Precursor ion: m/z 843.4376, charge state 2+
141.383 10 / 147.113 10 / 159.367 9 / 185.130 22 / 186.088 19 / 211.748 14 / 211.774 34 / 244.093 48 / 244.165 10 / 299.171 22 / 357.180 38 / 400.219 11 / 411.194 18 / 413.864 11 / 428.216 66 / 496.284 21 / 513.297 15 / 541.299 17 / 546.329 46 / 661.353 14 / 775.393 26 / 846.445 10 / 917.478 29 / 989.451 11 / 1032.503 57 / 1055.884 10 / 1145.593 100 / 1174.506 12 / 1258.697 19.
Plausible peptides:
1. LANEILDAANN[Deamidated]TGAAVK: 95%
Mods: deamidation on N11; Theoretical neutral mass: 1684.8632 Da; Explained intensity: 76%; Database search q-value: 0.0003; Source protein: Small ribosomal subunit protein uS7 (rpsG, P21469); Residues: 120-136; Organism: Bacillus subtilis; Order not fixed by the main ion series: L1-A2, T12-V16
Fragment annotation: 147.113 is y1, 546.329 is y6, 661.353 is y7, 775.393 is y8, 846.445 is y9, 917.478 is y10, 1032.503 is y11, 1145.593 is y12, 185.130 is b2, 299.171 is b3, 428.216 is b4, 541.299 is b5, 411.194 is b4-NH3, 400.219 is a4, 186.088 is internal AN, 244.093 is internal NE, 357.180 is internal NEI

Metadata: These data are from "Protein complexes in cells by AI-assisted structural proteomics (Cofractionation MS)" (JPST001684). Material from Bacillus subtilis subsp. subtilis str. 168 was analysed. Sample details: strain: 168. Proteolysis was carried out with trypsin. MS instrument: Q Exactive.